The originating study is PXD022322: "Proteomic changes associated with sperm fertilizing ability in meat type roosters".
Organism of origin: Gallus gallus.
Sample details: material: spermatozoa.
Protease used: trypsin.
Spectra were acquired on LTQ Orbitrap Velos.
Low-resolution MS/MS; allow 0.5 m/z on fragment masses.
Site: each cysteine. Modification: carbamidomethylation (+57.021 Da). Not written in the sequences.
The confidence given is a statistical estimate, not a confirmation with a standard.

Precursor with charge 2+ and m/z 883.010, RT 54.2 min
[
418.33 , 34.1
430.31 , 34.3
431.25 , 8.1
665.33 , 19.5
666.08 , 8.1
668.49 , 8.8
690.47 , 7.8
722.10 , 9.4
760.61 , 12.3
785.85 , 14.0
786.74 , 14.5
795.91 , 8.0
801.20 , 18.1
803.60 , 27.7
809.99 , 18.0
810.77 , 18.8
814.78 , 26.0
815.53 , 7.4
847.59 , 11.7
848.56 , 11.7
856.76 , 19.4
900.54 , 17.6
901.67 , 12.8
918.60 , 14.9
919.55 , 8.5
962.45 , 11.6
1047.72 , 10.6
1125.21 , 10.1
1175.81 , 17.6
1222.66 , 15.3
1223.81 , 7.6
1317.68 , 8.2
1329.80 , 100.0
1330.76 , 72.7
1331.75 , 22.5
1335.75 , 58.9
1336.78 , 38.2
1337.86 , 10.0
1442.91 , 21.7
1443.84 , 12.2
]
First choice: HGKLPWKDLFLPSVK
Match confidence: 99%
Explained intensity: 73% | Bonds covered: 10 of 14 | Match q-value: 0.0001 | Neutral mass: 1764.005 Da | Order taken from the database: G2-K3, P5-K7, P12-S13
Peak assignments: 1329.80 y11, 1330.76 y11 13C, 1335.75 b11, 1336.78 b11 13C, 430.31 y4, 418.33 b4-H2O, 803.60 y7, 814.78 y14^2+, 1442.91 y12, 809.99 b14^2+, 900.54 y8-H2O, 1222.66 b10, 918.60 y8, 901.67 y8-H2O 13C, 760.61 b13^2+, 1443.84 y12 13C, 847.59 b7, 962.45 b8, 722.10 y12^2+, 668.49 b11^2+, 919.55 y8 13C, 431.25 y4 13C, 690.47 y6, 1223.81 b10 13C